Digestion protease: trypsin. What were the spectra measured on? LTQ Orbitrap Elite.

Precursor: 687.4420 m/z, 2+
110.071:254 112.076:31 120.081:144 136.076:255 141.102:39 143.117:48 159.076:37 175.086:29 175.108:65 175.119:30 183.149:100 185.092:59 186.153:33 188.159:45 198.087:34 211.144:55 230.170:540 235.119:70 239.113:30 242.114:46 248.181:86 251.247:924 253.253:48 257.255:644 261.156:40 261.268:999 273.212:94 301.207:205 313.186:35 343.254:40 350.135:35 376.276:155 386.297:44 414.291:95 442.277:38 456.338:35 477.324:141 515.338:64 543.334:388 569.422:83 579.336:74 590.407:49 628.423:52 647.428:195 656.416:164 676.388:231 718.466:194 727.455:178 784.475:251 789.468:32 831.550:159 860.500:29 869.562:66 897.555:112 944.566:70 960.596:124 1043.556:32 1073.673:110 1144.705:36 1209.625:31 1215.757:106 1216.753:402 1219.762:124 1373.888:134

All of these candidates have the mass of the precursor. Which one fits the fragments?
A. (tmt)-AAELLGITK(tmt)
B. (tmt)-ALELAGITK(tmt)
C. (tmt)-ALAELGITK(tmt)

B

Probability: 0.99
Explained peaks:
376.276 → y1
477.324 → y2
590.407 → y3
647.428 → y4
718.466 → y5
831.550 → y6
960.596 → y7
1073.673 → y8
301.207 → b1
414.291 → b2
543.334 → b3
656.416 → b4
727.455 → b5
784.475 → b6
897.555 → b7
273.212 → a1
386.297 → a2
515.338 → a3
628.423 → a4
869.562 → a7
230.170 → tag ion